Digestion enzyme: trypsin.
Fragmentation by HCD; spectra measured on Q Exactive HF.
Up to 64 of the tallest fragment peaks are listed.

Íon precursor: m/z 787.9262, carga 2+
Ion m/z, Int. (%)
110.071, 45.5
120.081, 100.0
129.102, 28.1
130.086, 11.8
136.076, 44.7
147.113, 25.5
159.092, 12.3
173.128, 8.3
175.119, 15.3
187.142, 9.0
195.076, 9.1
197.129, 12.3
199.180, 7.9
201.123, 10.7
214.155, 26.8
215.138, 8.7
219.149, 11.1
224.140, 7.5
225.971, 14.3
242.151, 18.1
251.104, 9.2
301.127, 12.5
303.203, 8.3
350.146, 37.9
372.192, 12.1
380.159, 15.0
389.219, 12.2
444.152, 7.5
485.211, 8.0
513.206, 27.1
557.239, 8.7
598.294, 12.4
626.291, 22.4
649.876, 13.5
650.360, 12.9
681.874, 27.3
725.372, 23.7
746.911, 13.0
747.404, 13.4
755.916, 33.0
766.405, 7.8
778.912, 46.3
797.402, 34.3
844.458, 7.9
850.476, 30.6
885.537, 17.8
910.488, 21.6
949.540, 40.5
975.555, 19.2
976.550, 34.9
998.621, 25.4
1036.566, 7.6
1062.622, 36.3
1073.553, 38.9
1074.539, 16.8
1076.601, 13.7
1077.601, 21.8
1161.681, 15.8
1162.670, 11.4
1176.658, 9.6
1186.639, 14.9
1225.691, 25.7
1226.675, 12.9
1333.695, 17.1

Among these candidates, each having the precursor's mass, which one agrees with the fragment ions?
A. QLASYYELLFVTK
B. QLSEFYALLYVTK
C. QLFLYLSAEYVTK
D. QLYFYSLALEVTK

Answer: C, QLFLYLSAEYVTK. Matching b and y ions: 3 for A, 3 for B, 8 for C and 3 for D.

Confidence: 0.99
Peak labels: 120.081 is immonium F | 778.912 is p-H2O²⁺ | 136.076 is immonium Y | 1073.553 is y9 | 797.402 is y7 | 129.102 is y1-H2O | 214.155 is a2 | 147.113 is y1 | 910.488 is y8 | 242.151 is b2 | 1333.695 is y11 | 1186.639 is y10 | 389.219 is b3 | 372.192 is b3-NH3 | 130.086 is y1-NH3 | 224.140 is b2-H2O